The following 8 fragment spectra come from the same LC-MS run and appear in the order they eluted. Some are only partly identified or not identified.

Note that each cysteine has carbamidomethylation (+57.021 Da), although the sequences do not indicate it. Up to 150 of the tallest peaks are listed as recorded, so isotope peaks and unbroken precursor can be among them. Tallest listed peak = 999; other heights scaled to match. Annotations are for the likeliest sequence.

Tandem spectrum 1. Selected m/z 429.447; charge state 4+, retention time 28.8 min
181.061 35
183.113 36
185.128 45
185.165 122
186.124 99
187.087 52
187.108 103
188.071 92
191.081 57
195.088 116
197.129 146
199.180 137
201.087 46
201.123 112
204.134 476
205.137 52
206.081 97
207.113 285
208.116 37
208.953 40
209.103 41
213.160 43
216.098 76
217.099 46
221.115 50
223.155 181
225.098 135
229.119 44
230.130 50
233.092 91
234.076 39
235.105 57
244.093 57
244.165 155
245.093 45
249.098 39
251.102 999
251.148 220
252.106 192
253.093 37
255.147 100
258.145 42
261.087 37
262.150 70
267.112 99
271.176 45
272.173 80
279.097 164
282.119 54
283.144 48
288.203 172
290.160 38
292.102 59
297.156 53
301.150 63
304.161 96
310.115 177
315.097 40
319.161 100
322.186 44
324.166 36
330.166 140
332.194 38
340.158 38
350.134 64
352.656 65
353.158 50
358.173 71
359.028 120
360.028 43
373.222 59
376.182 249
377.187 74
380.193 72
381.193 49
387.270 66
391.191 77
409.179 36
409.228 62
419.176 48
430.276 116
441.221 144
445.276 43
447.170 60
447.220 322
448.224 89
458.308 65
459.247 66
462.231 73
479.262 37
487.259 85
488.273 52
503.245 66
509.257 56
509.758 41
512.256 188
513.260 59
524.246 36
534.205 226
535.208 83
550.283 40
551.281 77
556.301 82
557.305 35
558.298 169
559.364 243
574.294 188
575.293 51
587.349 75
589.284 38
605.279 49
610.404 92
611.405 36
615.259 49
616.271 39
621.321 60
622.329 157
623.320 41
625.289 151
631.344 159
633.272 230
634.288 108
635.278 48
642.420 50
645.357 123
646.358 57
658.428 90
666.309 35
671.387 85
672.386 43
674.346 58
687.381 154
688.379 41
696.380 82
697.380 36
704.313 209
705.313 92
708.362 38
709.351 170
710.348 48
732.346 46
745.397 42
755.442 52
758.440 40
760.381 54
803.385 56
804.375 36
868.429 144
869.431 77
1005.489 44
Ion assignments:
  204.134 y2 +GK
  319.161 y3 +D
  376.182 y4 +G
  447.220 y5 +A
  279.097 b2 +DY
  350.134 b3 +A
  186.124 y2-H2O
  187.108 y2-NH3
  301.150 y3-H2O
  358.173 y4-H2O
  616.271 y6-NH3
  261.087 b2-H2O
  251.102 a2
  244.093 int AGD
  258.145 int AVS
  282.119 int SHG
  310.115 int GHD
  324.166 int VSH
  419.176 int SHGH
  447.170 int HGHD
  205.137 y2 13C
  252.106 a2 13C
  377.187 y4 13C
  448.224 y5 13C
Sequences that fit:
#1 DYAVSHGHDVWAGDGK via the M+1 peak (highly likely, 90%)
Monoisotopic mass: 1712.7543 Da; Species: Leishmania mexicana

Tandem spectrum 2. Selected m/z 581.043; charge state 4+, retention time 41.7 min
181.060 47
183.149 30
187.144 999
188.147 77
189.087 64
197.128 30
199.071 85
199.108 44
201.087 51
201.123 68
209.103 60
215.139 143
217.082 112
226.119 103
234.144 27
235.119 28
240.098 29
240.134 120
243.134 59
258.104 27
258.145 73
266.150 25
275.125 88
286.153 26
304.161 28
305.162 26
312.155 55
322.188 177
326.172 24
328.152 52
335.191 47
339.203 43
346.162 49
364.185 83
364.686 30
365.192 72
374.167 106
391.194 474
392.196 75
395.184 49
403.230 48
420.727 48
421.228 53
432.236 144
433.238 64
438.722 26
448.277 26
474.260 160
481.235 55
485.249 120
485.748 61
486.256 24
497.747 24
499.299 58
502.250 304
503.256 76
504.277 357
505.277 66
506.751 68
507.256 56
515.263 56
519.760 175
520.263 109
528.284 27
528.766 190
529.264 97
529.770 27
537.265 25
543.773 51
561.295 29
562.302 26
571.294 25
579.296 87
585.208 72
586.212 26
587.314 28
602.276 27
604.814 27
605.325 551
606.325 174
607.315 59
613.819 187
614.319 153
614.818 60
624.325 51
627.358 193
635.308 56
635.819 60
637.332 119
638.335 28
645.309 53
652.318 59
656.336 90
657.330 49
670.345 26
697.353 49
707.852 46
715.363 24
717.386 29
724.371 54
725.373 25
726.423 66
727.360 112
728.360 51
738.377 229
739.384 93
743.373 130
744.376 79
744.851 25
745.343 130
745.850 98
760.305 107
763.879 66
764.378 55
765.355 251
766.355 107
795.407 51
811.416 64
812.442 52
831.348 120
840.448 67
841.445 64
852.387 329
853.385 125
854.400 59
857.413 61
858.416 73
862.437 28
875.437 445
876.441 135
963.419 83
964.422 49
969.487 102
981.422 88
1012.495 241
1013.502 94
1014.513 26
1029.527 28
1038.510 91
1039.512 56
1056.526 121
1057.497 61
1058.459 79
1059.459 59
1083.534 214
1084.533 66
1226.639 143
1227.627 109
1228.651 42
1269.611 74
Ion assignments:
  304.161 y2 +ER
  391.194 y3 +S
  504.277 y4 +I
  605.325 y5 +T
  765.355 y6 +C
  852.387 y7 +S
  981.422 y8 +E
  502.250 b5
  727.360 b7 +PQ
  364.185 b7²⁺
  840.448 b8 +L
  420.727 b8²⁺
  969.487 b9 +E
  485.249 b9²⁺
  1056.526 b10 +S
  528.766 b10²⁺
  1226.639 b12 +LG
  613.819 b12²⁺
  858.416 b16²⁺
  286.153 y2-H2O
  374.167 y3-NH3
  587.314 y5-H2O
  963.419 y8-H2O
  1038.510 b10-H2O
  519.760 b10-H2O²⁺
  604.814 b12-H2O²⁺
  474.260 a5
  240.134 int SLG-H2O
  258.145 int SLG
  339.203 int PQL
  346.162 int AHH
  364.686 b7²⁺ 13C
  392.196 y3 13C
  421.228 b8²⁺ 13C
  485.748 b9²⁺ 13C
  503.256 b5 13C
  505.277 y4 13C
  520.263 b10-H2O²⁺ 13C
  529.264 b10²⁺ 13C
  529.770 b10²⁺ 13C2
  606.325 y5 13C
  614.319 b12²⁺ 13C
  614.818 b12²⁺ 13C2
  728.360 b7 13C
  766.355 y6 13C
  841.445 b8 13C
  853.385 y7 13C
  964.422 y8-H2O 13C
  1039.512 b10-H2O 13C
Sequences that fit:
#1 GVAHHPQLESLGLESCTISER via the M+1 peak (almost certain, 99%)
Monoisotopic mass: 2319.1277 Da; Species: Leishmania mexicana

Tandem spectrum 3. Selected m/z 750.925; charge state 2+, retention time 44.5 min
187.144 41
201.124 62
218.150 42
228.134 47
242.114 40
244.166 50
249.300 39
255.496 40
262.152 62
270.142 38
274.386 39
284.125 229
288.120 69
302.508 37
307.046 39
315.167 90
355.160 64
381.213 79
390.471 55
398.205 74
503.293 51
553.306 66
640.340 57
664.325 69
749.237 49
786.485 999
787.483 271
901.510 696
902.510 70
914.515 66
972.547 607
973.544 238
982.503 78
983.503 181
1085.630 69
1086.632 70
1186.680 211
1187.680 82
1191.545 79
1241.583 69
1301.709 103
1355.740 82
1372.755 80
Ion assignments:
  262.152 y2 +SR
  503.293 y4 +QL
  786.485 y7 +ALV
  901.510 y8 +N(deam)
  972.547 y9 +A
  1085.630 y10 +L
  1186.680 y11 +T
  1301.709 y12 +D
  1372.755 y13 +A
  315.167 b3 +KAD
  398.205 b4-H2O
  201.124 int LS
  228.134 int VQ
  288.120 int ADT
  787.483 y7 13C
  902.510 y8 13C
  973.544 y9 13C
  1086.632 y10 13C
  1187.680 y11 13C
Sequences that fit:
#1 KADTLAN(deam)ALVQLSR (almost certain, 99%)
Monoisotopic mass: 1499.8308 Da

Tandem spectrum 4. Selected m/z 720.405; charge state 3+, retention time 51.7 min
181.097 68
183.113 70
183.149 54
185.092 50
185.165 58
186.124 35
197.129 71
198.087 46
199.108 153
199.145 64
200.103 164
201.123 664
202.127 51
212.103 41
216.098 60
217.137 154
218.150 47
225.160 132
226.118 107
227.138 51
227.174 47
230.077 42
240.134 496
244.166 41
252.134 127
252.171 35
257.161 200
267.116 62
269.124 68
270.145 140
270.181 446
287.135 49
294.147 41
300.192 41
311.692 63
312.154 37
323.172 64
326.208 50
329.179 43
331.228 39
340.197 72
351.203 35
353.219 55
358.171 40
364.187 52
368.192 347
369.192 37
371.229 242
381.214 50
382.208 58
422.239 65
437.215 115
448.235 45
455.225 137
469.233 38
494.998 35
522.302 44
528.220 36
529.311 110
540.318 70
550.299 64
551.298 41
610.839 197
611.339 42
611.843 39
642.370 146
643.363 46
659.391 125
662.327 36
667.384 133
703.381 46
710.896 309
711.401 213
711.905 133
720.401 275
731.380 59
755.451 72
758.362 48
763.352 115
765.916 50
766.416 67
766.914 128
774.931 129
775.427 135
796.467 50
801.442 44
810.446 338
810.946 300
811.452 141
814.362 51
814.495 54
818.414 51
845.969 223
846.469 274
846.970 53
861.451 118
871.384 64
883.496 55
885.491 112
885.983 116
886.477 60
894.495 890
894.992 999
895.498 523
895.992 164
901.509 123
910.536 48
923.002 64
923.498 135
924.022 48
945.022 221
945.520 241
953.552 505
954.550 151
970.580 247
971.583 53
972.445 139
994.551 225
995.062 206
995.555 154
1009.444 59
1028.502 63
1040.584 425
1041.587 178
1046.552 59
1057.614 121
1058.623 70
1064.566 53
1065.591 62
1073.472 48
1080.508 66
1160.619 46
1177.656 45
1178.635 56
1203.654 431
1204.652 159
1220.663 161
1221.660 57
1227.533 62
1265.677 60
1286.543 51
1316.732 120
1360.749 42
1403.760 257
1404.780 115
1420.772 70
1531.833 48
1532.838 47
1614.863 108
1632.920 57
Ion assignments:
  659.391 y5
  970.580 y8 +PTL
  1057.614 y9 +S
  529.311 y9²⁺
  1220.663 y10 +Y
  610.839 y10²⁺
  667.384 y11²⁺ +L
  1420.772 y12 +S
  710.896 y12²⁺
  774.931 y13²⁺ +Q
  810.446 y14²⁺ +A
  845.969 y15²⁺ +A
  894.495 y16²⁺ +P
  945.022 y17²⁺ +T
  994.551 y18²⁺ +V
  270.181 b3 +AVV
  371.229 b4 +T
  642.370 y5-NH3
  755.451 y6-NH3
  953.552 y8-NH3
  1040.584 y9-NH3
  1203.654 y10-NH3
  1316.732 y11-NH3
  1403.760 y12-NH3
  1531.833 y13-NH3
  765.916 y13-H2O²⁺
  766.416 y13-NH3²⁺
  801.442 y14-H2O²⁺
  885.491 y16-H2O²⁺
  252.171 b3-H2O
  353.219 b4-H2O
  181.097 int TP-H2O
  183.113 int VT-H2O
  185.092 int SP
  198.087 int QS-H2O
  199.108 int TP
  199.145 int VV
  200.103 int AQ
  201.123 int VT
  216.098 int QS
  240.134 int PAA
  252.134 int TPA-H2O
  269.124 int AQS-H2O
  270.145 int TPA
  287.135 int AQS
  300.192 int VVT
  358.171 int AAQS
  364.187 int SLY
  368.192 int PAAQ
  455.225 int PAAQS
  202.127 int VT 13C
  369.192 int PAAQ 13C
  611.339 y10²⁺ 13C
  611.843 y10²⁺ 13C2
  711.401 y12²⁺ 13C
  711.905 y12²⁺ 13C2
  766.914 y13-NH3²⁺ 13C
  775.427 y13²⁺ 13C
  810.946 y14²⁺ 13C
  811.452 y14²⁺ 13C2
  846.469 y15²⁺ 13C
  846.970 y15²⁺ 13C2
  894.992 y16²⁺ 13C
  895.498 y16²⁺ 13C2
  945.520 y17²⁺ 13C
  954.550 y8-NH3 13C
  971.583 y8 13C
  1041.587 y9-NH3 13C
  1058.623 y9 13C
  1204.652 y10-NH3 13C
  1221.660 y10 13C
  1532.838 y13-NH3 13C
Sequences that fit:
#1 AVVTPAAQSLYSPTLSQLRR via the M+1 peak (almost certain, 99%)
Monoisotopic mass: 2157.1906 Da; Species: Leishmania mexicana

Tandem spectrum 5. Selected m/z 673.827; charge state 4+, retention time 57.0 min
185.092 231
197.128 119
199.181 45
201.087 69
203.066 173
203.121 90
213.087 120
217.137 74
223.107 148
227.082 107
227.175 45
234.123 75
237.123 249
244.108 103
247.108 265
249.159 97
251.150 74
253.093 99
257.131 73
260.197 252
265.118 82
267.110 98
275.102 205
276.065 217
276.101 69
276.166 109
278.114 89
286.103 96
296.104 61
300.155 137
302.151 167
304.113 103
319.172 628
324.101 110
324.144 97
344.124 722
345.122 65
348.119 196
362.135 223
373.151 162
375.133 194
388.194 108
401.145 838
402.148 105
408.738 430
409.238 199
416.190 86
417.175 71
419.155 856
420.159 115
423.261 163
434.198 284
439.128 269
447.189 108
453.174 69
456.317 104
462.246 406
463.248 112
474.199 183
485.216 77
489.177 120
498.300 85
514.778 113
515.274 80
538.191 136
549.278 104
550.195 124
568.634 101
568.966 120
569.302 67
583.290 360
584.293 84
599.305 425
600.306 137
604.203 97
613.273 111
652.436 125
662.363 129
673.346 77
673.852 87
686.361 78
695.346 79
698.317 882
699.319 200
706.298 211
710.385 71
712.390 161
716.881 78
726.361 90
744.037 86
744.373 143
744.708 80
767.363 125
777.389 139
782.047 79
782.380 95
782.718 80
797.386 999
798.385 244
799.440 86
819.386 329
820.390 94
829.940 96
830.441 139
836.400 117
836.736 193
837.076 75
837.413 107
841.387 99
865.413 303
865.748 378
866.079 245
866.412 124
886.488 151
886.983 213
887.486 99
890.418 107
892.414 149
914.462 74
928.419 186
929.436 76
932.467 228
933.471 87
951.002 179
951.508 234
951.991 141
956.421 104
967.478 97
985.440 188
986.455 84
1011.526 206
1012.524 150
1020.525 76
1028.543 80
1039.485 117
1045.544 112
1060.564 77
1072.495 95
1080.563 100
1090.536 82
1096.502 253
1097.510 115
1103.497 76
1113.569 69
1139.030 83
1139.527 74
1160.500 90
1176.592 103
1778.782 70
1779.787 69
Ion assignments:
  276.166 y2 +TR
  462.246 y3 +W
  599.305 y4 +H
  300.155 y4²⁺
  712.390 y5 +I
  829.940 y13²⁺
  886.488 y14²⁺ +L
  951.002 y15²⁺ +E
  203.066 b2 +SD
  304.113 b3 +T
  1778.782 b15
  286.103 b3-H2O
  463.248 y3 13C
  600.306 y4 13C
  830.441 y13²⁺ 13C
  886.983 y14²⁺ 13C
  887.486 y14²⁺ 13C2
  951.508 y15²⁺ 13C
  1779.787 b15 13C
Sequences that fit:
#1 SDTYADHELVQRYEATVIHWTR via the M+2 peak (more likely than not, 70%)
#2 SDTYADHELVQ(deam)RYEATVIHWTR via the M+1 peak (less likely, 20%)
Species: Leishmania mexicana

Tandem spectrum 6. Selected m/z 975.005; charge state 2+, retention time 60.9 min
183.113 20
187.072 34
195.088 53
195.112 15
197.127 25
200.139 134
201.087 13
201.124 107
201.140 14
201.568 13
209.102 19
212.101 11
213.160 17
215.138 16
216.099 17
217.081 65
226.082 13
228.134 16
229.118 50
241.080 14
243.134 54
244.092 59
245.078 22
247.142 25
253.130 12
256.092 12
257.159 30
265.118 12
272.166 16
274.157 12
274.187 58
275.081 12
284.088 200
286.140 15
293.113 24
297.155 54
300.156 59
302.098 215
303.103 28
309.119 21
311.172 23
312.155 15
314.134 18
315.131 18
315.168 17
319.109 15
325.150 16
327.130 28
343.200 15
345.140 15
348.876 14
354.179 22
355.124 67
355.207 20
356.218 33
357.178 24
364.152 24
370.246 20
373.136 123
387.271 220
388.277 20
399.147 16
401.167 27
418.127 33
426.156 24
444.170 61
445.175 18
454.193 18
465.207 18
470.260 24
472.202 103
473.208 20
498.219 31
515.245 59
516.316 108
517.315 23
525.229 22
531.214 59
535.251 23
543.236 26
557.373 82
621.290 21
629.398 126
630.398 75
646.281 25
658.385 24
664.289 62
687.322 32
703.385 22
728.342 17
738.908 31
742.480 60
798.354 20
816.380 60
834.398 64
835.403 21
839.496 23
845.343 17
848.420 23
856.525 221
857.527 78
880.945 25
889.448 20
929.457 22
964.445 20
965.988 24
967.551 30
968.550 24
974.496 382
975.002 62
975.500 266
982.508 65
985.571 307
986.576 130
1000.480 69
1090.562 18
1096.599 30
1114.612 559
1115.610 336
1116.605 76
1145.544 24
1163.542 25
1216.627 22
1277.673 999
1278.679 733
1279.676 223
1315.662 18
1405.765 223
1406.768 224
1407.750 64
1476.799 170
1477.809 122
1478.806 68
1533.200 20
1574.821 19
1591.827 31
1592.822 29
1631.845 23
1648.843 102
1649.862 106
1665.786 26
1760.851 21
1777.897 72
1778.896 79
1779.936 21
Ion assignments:
  274.187 y2 +VR
  387.271 y3 +L
  516.316 y4 +E
  629.398 y5 +L
  742.480 y6 +I
  856.525 y7 +N
  985.571 y8 +E
  1114.612 y9 +E
  1277.673 y10 +Y
  1405.765 y11 +K
  703.385 y11²⁺
  1476.799 y12 +A
  738.908 y12²⁺
  1591.827 y13 +D
  1648.843 y14 +G
  1777.897 y15 +E
  889.448 y15²⁺
  300.156 b3 +AVE
  357.178 b4 +G
  472.202 b5 +D
  543.236 b6 +A
  834.398 b8 +KY
  257.159 y2-NH3
  370.246 y3-NH3
  839.496 y7-NH3
  967.551 y8-H2O
  1096.599 y9-H2O
  1574.821 y13-NH3
  1631.845 y14-NH3
  1760.851 y15-NH3
  880.945 y15-NH3²⁺
  454.193 b5-H2O
  525.229 b6-H2O
  816.380 b8-H2O
  272.166 a3
  515.245 a6
  965.988 prec-NH3²⁺
  187.072 int EG
  200.139 int AK
  201.124 int VE-CO
  213.160 int LV
  215.138 int LE-CO
  216.099 int EN-CO
  226.082 int EN-H2O
  228.134 int NI
  229.118 int VE
  243.134 int LE
  244.092 int EN
  265.118 int YE-CO
  284.088 int EGD-H2O
  286.140 int VEG
  293.113 int YE
  302.098 int EGD
  315.168 int DAK
  355.124 int EEN-H2O
  356.218 int ILE
  373.136 int EEN
  401.167 int VEGD
  470.260 int ENIL
  201.140 int AK 13C
  303.103 int EGD 13C
  388.277 y3 13C
  473.208 b5 13C
  517.315 y4 13C
  630.398 y5 13C
  835.403 b8 13C
  857.527 y7 13C
  968.550 y8-H2O 13C
  986.576 y8 13C
  1115.610 y9 13C
  1116.605 y9 13C2
  1278.679 y10 13C
  1279.676 y10 13C2
  1406.768 y11 13C
  1477.809 y12 13C
  1478.806 y12 13C2
  1592.822 y13 13C
  1778.896 y15 13C
Sequences that fit:
#1 AVEGDAKYEENILELVR via the M+1 peak (almost certain, 99%)
Monoisotopic mass: 1946.9949 Da; Species: Leishmania mexicana

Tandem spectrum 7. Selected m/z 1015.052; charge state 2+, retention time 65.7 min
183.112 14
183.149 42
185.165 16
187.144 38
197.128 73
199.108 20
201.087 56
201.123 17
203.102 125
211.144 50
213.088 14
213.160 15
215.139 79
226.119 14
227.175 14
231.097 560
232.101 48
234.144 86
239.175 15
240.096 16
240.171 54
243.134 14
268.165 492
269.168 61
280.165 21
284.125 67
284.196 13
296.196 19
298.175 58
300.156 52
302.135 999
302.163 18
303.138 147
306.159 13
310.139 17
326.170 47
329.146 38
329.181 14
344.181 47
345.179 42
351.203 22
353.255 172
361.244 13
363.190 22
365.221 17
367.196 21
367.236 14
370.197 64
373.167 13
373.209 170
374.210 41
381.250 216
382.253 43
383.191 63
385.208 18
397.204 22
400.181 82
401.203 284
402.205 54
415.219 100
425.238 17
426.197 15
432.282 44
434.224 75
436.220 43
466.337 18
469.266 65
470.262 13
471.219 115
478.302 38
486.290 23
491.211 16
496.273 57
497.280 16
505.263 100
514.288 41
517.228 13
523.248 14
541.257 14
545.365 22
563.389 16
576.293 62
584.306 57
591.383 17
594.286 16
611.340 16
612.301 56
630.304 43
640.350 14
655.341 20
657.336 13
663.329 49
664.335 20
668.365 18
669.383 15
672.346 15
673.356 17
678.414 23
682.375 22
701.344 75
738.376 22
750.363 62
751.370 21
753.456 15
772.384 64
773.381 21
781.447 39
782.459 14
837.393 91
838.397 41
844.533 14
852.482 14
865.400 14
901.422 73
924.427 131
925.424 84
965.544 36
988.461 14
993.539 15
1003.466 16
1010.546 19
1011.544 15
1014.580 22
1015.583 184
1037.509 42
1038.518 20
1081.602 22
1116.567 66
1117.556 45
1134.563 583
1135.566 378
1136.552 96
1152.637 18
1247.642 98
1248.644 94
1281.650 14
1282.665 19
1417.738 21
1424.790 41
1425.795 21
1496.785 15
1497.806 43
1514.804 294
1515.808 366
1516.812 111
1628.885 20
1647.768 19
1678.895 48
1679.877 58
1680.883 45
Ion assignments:
  234.144 y2 +SK
  363.190 y3 +E
  434.224 y4 +A
  505.263 y5 +A
  576.293 y6 +A
  663.329 y7 +S
  750.363 y8 +S
  837.393 y9 +S
  924.427 y10 +S
  1037.509 y11 +L
  1134.563 y12 +P
  1247.642 y13 +L
  1417.738 y15 +GL
  1514.804 y16 +P
  231.097 b2 +TE
  302.135 b3 +A
  401.203 b4 +V
  514.288 b5 +L
  611.340 b6 +P
  668.365 b7 +G
  781.447 b8 +L
  345.179 y3-H2O
  1496.785 y16-H2O
  213.088 b2-H2O
  284.125 b3-H2O
  383.191 b4-H2O
  496.273 b5-H2O
  203.102 a2
  373.209 a4
  486.290 a5
  183.112 int LS-H2O
  183.149 int LP-CO
  185.165 int VL-CO
  201.087 int EA
  201.123 int LS
  211.144 int LP
  213.160 int VL
  227.175 int LL
  268.165 int LPG
  280.165 int PLS-H2O
  284.196 int AVL
  298.175 int PLS
  300.156 int EAV
  367.236 int VLPG
  381.250 int AVLP
  385.208 int PLSS
  478.302 int PGLLP
  591.383 int PGLLPL
  232.101 b2 13C
  269.168 int LPG 13C
  303.138 b3 13C
  374.210 a4 13C
  382.253 int AVLP 13C
  402.205 b4 13C
  497.280 b5-H2O 13C
  664.335 y7 13C
  751.370 y8 13C
  838.397 y9 13C
  925.424 y10 13C
  1038.518 y11 13C
  1135.566 y12 13C
  1248.644 y13 13C
  1515.808 y16 13C
  1516.812 y16 13C2
Sequences that fit:
#1 TEAVLPGLLPLSSSSAAAESK via the M+1 peak (almost certain, 99%)
Monoisotopic mass: 2027.0787 Da; Species: Leishmania mexicana

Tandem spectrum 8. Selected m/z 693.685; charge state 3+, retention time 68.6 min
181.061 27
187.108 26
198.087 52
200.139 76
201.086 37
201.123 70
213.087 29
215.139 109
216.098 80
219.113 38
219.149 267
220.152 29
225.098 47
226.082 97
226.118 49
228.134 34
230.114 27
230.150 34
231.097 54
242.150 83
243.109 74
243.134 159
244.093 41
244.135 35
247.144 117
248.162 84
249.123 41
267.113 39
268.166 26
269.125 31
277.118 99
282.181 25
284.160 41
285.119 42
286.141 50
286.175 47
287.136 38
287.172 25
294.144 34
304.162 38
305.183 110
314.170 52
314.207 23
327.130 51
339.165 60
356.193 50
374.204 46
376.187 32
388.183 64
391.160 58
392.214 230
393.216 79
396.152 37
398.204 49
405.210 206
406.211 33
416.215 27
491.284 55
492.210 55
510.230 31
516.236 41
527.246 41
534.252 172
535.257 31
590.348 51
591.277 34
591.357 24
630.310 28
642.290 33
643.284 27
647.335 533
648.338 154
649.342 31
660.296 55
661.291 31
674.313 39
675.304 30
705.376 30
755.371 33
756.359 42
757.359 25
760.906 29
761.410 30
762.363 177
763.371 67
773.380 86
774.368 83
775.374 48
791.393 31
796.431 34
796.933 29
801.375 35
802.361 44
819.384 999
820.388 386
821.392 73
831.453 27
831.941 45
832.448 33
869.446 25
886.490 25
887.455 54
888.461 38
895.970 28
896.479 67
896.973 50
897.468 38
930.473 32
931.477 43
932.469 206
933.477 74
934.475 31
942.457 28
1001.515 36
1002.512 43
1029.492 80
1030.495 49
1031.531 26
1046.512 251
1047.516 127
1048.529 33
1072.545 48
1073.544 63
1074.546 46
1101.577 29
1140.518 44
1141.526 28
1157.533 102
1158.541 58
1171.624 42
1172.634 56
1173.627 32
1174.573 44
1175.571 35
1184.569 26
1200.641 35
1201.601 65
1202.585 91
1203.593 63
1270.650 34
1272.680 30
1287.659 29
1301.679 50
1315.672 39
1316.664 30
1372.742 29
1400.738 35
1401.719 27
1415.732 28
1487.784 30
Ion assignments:
  304.162 y2 +ER
  405.210 y3 +T
  534.252 y4 +E
  647.335 y5 +L
  762.363 y6 +D
  819.384 y7 +G
  932.469 y8 +L
  1046.512 y9 +N
  1174.573 y10 +Q
  1287.659 y11 +L
  1400.738 y12 +L
  1487.784 y13 +S
  247.144 b2 +VF
  376.187 b3 +E
  591.277 b5 +NT
  791.393 b7 +SL
  287.136 y2-NH3
  388.183 y3-NH3
  630.310 y5-NH3
  801.375 y7-H2O
  802.361 y7-NH3
  1029.492 y9-NH3
  1157.533 y10-NH3
  660.296 b6-H2O
  773.380 b7-H2O
  774.368 b7-NH3
  887.455 b8-NH3
  219.149 a2
  198.087 int NT-H2O
  200.139 int NL-CO
  201.123 int SL
  213.087 int ET-H2O
  215.139 int LE-CO
  216.098 int NT
  226.082 int EN-H2O
  228.134 int NL
  231.097 int ET
  242.150 int LQ
  243.109 int QN
  243.134 int LE
  244.093 int EN
  249.123 int FE-CO
  277.118 int FE
  286.141 int LGD
  314.207 int SLL
  356.193 int LQN
  391.160 int FEN
  416.215 int NTSL
  492.210 int FENT
  220.152 a2 13C
  244.135 int LE 13C
  406.211 y3 13C
  535.257 y4 13C
  648.338 y5 13C
  649.342 y5 13C2
  763.371 y6 13C
  775.374 b7-NH3 13C
  820.388 y7 13C
  821.392 y7 13C2
  888.461 b8-NH3 13C
  933.477 y8 13C
  934.475 y8 13C2
  1030.495 y9-NH3 13C
  1047.516 y9 13C
  1158.541 y10-NH3 13C
  1175.571 y10 13C
Sequences that fit:
#1 VFENTSLLQNLGDLETER via the M+1 peak (almost certain, 99%)
Monoisotopic mass: 2077.0328 Da; Species: Leishmania mexicana

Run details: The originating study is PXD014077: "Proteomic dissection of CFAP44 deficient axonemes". Taxon: Leishmania mexicana MHOM/GT/2001/U1103. Conditions of this sample: strain: MHOM/GT/2001/U1103 Cas9 T7; material: flagellar skeletons (axonemes) of promastigotes; genotype: parental (Cas9 T7); extract: detergent- and salt-insoluble flagellar skeleton fraction. Enzymatic digestion was performed using trypsin. MS instrument: Q Exactive | fragmentation: HCD.